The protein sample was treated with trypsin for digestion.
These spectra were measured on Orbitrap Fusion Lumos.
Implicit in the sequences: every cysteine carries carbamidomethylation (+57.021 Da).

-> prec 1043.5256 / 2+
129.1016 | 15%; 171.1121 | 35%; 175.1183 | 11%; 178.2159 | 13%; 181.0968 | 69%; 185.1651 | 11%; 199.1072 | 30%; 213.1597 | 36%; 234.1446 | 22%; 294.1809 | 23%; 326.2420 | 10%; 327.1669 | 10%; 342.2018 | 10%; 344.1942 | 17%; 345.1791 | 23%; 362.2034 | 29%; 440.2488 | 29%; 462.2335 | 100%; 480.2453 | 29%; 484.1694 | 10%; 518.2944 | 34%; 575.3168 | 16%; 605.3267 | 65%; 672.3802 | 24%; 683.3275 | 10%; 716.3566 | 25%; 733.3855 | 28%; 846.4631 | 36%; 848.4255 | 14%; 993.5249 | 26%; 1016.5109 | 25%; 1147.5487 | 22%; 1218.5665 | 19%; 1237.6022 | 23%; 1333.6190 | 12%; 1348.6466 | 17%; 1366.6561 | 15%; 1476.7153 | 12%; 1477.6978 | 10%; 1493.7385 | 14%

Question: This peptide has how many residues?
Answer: Peptide length = 19 residues.

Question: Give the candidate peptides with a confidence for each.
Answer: {"(pyro)-QGLPTLQQDEFLQSGVQSK": "99%"}

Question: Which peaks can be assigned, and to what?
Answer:
  129.1016 y1-H2O
  171.1121 internal-GL
  181.0968 internal-PT-H2O
  199.1072 internal-PT
  234.1446 y2
  344.1942 y3-H2O
  345.1791 y3-NH3
  362.2034 y3
  440.2488 internal-PTLQ
  462.2335 b5-H2O
  480.2453 b5
  518.2944 y5
  575.3168 b6-H2O
  605.3267 y6
  683.3275 y12^2
  716.3566 y7-NH3
  733.3855 y7
  846.4631 y8
  993.5249 y9
  1237.6022 y11
  1348.6466 y12-NH3
  1476.7153 y13-NH3
  1493.7385 y13

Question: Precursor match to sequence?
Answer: Calculation gives m/z 1043.5262, hence an error of -0.6 ppm.